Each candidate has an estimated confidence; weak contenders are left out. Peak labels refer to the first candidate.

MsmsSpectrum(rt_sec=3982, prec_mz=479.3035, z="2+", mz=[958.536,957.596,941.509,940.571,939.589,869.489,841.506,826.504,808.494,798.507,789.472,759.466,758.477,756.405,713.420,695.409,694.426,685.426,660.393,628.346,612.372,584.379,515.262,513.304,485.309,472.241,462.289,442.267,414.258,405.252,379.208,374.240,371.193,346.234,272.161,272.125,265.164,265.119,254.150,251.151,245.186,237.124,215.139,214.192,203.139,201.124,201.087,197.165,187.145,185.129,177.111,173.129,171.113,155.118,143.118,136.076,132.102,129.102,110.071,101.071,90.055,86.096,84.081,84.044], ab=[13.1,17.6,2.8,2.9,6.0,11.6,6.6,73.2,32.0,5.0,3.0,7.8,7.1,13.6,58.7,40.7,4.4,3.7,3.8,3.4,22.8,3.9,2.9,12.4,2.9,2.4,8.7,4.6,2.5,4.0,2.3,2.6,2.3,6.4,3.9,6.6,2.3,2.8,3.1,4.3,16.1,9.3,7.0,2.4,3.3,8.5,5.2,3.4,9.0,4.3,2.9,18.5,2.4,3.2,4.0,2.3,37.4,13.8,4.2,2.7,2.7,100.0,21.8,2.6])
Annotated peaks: y1 (132.102), y2 (245.186), y3 (346.234), b4 (442.267), b5 (513.304), b6 (612.372), b7 (713.420), b8 (826.504), b7-H2O (695.409), b8-H2O (808.494), a2 (214.192), a5 (485.309), a6 (584.379), a7 (685.426), a8 (798.507), p (957.596), AV-CO internal (143.118), AV internal (171.113), VT-CO internal (173.129), IA internal (185.129), TL-CO internal (187.145), AE internal (201.087), VT internal (201.124), TL internal (215.139), AVT-H2O internal (254.150), AEA internal (272.125), AVT internal (272.161), AEAV internal (371.193), Imm-E-H2O (84.044), Imm-K-NH3 (84.081), Imm-L/I (86.096)
Top hit: KIAEAVTLI (98%)
Precursor error: +1.9 ppm
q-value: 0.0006
Neutral mass: 956.592 Da
Residues the ladder does not order: K1-E4

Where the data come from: The sample is from Homo sapiens. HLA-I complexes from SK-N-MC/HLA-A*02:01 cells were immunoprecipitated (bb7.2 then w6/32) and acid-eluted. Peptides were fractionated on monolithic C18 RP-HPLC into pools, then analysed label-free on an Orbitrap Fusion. The sample: run type: fraction series; strain: SK-N-MC expressing HLA-A*02:01; material: cells; health: Ewing sarcoma; treatment: untreated; extract: HLA class I peptides (bb7.2 immunoprecipitation); fraction: 4. No protease digestion was performed before the peptides were measured. The instrument in this experiment was Orbitrap Fusion.